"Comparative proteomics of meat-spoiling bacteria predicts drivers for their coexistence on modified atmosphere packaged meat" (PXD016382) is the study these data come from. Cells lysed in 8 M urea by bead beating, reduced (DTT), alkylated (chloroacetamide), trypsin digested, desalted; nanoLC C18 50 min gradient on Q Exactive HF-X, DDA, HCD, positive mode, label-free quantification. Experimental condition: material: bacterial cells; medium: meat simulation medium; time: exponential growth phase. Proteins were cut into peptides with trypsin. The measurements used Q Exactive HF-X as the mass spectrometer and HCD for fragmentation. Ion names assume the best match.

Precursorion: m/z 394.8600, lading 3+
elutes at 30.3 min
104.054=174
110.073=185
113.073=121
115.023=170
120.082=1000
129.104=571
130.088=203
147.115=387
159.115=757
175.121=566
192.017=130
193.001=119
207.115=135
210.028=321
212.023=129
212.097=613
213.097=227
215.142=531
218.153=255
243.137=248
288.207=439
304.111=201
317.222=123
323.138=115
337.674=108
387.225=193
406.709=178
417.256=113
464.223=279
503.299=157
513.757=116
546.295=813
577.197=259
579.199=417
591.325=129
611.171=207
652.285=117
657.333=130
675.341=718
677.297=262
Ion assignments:
- 104.05: Imm-M
- 130.09: y1-17
- 147.12: y1
- 218.15: y2
- 464.22: y4
- 652.29: y6
Proposed peptide: DKTSVGMMDAK
Est. probability: 90%
Precursor error: +13.6 ppm
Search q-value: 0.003
Stretches of unproven order: D1-V5, G6-M7, M8-D9